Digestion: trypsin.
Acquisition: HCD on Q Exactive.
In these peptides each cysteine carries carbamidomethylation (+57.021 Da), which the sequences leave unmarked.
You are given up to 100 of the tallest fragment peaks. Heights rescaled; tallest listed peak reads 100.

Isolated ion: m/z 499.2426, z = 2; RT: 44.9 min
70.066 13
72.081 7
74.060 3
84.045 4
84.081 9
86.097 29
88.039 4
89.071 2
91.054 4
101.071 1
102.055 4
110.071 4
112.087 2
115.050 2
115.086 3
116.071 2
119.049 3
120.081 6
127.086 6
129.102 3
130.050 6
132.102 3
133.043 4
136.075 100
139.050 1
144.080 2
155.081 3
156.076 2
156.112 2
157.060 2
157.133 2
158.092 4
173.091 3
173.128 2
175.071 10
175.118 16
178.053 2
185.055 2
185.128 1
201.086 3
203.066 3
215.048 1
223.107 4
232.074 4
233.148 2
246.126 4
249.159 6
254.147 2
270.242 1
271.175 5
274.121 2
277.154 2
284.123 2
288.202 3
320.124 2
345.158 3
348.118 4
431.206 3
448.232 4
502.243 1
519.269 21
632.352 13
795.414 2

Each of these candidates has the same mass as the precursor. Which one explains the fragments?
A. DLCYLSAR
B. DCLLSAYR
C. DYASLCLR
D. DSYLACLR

D
How many b and y ions match? 1 for A, 2 for B, 3 for C and 7 for D.

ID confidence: near certain, 99%
Fragment assignments: immonium L/I 86.097, a1 88.039, immonium R-NH3 112.087, immonium C(cam) 133.043, immonium Y 136.075, internal-LA-CO 157.133, y1-NH3 158.092, a2 175.071, y1 175.118, b2-H2O 185.055, internal-LA 185.128, b2 203.066, internal-AC 232.074, internal-CL-CO 246.126, internal-YL-CO 249.159, y2-NH3 271.175, internal-CL 274.121, internal-YL 277.154, y2 288.202, internal-LAC 345.158, b3-H2O 348.118, y3-NH3 431.206, y3 448.232, y4-NH3 502.243, y4 519.269, y5 632.352, y6 795.414